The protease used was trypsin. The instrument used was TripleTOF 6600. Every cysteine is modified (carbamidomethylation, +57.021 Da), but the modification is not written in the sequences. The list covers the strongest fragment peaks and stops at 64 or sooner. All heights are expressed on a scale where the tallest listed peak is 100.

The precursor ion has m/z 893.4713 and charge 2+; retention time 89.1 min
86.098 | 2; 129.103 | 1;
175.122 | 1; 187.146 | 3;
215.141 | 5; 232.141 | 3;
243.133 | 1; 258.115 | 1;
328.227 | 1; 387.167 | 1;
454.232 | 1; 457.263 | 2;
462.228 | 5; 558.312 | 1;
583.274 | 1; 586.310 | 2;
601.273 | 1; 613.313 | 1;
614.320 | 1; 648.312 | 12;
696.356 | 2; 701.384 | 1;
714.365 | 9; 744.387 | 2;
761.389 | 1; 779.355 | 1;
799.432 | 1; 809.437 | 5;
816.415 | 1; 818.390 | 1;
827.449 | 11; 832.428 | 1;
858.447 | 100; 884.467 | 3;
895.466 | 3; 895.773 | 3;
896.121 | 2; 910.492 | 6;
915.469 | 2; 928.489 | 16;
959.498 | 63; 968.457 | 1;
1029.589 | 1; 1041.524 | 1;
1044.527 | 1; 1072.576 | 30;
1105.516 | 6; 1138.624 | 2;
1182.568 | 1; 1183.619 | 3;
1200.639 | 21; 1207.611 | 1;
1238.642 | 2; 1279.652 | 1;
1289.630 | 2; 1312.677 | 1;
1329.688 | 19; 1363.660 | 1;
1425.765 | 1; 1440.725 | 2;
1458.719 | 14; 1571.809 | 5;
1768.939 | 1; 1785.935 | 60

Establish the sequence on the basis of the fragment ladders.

At charge 2+, a precursor m/z of 893.4713 gives a neutral mass of 1784.928 Da.

The y-ion series, read from the C-terminus, with a start of 19.018 (water plus a proton):
y1 175.122: +156.104 = R
y2 232.141: +57.019 = G
y4 462.228: +230.087 = perhaps E + T (order unknown)
y5 648.312: +186.084 = W
y6 761.389: +113.077 = L/I
y7 858.447: +97.058 = P
y8 959.498: +101.051 = T
y9 1072.576: +113.078 = L/I
y10 1200.639: +128.063 = Q
y11 1329.688: +129.049 = E
y12 1458.719: +129.031 = E
y13 1571.809: +113.090 = L/I
Remainder from the last y ion to MH+: 214.13 = perhaps L/I + T (order unknown)

b ladder as read from the N-terminus, with a proton (1.007) as the base:
b2 215.141: +214.134 = perhaps L/I + T (order unknown)
b3 328.227: +113.086 = L/I
b4 457.263: +129.036 = E
b5 586.310: +129.047 = E
b6 714.365: +128.055 = Q
b7 827.449: +113.084 = L/I
b8 928.489: +101.040 = T
b10 1138.624: +210.135 = perhaps L/I + P (order unknown)
b12 1425.765: +287.141 = perhaps M + R, or T + W (order unknown)
The whole peptide (MH+ - H2O) lies 342.16 above the last b ion, matching a gap, left open

The complement of y 462.228 lies 101.05 from b 1425.765: T
The complement of y 232.141 lies 129.04 from b 1425.765: E

These steps get as far as (214.134 Da)LEEQLTPLWTEGR, leaving the gaps open. Mass does not tell L from I, so L stands for either.

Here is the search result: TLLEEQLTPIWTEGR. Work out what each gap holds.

214.134 = TL (calculated 214.132)
Total: 1784.931 Da calculated, 1784.928 Da from the precursor.

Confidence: 99%
Matched peaks:
175.122 y1
232.141 y2
462.228 y4
648.312 y5
761.389 y6
858.447 y7
959.498 y8
1072.576 y9
1200.639 y10
1329.688 y11
1458.719 y12
1571.809 y13
215.141 b2
328.227 b3
457.263 b4
586.310 b5
714.365 b6
827.449 b7
928.489 b8
1138.624 b10
1425.765 b12
1183.619 y10-NH3
1312.677 y11-NH3
1440.725 y12-H2O
696.356 b6-H2O
809.437 b7-H2O
910.492 b8-H2O
187.146 a2
558.312 a5
884.467 parent-H2O²⁺
1785.935 parent
243.133 int LE
86.098 imm. L/I